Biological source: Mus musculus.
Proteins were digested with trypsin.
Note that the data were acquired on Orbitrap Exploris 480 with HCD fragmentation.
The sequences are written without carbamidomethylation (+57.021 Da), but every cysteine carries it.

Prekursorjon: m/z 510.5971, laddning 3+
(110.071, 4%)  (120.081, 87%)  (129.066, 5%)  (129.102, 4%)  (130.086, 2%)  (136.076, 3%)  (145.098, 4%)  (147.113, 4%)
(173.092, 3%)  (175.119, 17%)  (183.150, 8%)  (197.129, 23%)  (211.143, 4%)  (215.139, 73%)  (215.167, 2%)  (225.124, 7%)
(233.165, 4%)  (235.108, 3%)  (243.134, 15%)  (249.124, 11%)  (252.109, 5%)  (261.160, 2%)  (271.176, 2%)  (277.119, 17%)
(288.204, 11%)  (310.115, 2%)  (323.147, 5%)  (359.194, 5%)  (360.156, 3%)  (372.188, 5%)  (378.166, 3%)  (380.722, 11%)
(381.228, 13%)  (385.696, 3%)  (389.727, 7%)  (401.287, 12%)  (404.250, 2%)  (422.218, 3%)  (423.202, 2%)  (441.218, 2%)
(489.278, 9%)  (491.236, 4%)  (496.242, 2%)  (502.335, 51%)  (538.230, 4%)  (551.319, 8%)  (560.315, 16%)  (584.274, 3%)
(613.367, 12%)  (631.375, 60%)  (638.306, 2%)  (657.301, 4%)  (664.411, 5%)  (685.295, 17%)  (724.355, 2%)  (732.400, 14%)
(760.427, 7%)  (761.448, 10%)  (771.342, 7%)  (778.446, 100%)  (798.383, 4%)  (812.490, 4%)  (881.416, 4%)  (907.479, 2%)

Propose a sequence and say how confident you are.
N(deam)GHIDFITAASNLR
Confidence: very strong
Close rivals: none close

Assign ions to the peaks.
y1	175.119
y2	288.204
y4	489.278
y5	560.315
y7	732.400
b3	310.115
b4	423.202
b5	538.230
b6	685.295
b7	798.383
y2-NH3	271.176
b8-H2O	881.416
a6	657.301
immonium H	110.071
immonium F	120.081

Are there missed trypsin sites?
No, none.